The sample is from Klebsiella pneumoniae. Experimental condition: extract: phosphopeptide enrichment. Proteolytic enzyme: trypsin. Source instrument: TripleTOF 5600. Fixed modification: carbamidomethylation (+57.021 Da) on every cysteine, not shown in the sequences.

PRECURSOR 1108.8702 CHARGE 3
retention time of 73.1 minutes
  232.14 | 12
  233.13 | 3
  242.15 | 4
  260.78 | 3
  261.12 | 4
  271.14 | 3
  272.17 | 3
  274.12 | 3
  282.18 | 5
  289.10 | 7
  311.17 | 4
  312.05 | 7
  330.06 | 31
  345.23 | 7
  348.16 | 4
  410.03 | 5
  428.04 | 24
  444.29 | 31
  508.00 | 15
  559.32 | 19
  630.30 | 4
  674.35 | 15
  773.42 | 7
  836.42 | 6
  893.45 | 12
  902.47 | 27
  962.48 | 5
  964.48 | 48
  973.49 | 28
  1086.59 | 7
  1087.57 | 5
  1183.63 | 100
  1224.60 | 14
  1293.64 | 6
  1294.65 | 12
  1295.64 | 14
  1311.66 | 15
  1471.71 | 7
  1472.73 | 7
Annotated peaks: y(11) (1183.63), b(11) (964.48), y(4) (444.29), y(9) (973.49), y(8) (902.47), y(5) (559.32), y(6) (674.35), b(13) (1224.60), y(2) (232.14), b(10) (893.45), y(12)-NH3 (1294.65), y(7) (773.42), y(13) (1471.71), internal CQ (289.10), y(10) (1086.59), y(3) (345.23), b(14)-H2O (1293.64), b(9) (836.42), internal PLA (282.18), internal PY (261.12), b(3) (242.15), internal PYS (348.16), internal SW (274.12), internal PY-CO (233.13)
Call: AAVESAVAHGAPYSWENLCQPLAEVDDVLGR
Reliability: 99%
Next best: none
Chemical formula: C145H222N40O48S; Theoretical neutral mass: 3323.5881 Da; Precursor mass error: +0.2 ppm; Bonds covered: 16 of 30; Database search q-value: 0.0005